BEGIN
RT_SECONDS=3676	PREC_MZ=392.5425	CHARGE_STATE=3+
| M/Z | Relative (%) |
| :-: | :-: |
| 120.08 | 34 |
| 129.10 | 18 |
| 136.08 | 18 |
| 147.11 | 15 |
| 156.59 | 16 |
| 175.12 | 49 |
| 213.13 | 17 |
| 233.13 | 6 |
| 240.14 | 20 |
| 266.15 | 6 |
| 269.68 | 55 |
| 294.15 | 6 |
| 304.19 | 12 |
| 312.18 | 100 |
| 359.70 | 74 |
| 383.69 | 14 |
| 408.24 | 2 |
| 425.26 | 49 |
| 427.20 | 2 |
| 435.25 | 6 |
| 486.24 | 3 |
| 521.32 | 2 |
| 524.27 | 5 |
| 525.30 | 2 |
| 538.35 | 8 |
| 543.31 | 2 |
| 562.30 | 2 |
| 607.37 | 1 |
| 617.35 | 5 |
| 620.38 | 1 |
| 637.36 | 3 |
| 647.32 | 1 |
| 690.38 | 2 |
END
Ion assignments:
| m/z | ion |
|---|---|
| 175.12 | y1 +R |
| 312.18 | y2 +H |
| 156.59 | y2²⁺ |
| 425.26 | y3 +I |
| 213.13 | y3²⁺ |
| 538.35 | y4 +L |
| 269.68 | y4²⁺ |
| 408.24 | y3-NH3 |
| 521.32 | y4-NH3 |
| 136.08 | imm. Y |
Top candidate: NM[+15.9949]YGRLIHR, 65%

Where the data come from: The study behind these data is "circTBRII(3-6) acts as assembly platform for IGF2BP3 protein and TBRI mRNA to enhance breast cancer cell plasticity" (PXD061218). The material is from Homo sapiens. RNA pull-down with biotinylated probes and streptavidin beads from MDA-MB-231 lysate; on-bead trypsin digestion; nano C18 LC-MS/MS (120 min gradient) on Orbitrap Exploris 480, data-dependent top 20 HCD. Sample conditions: strain: MDA-MB-231; material: cell lysate; extract: RNA pull-down with biotinylated antisense probe, on-bead tryptic digest. Proteolysis was carried out with trypsin. The instrument was Orbitrap Exploris 480, and the fragmentation method was HCD.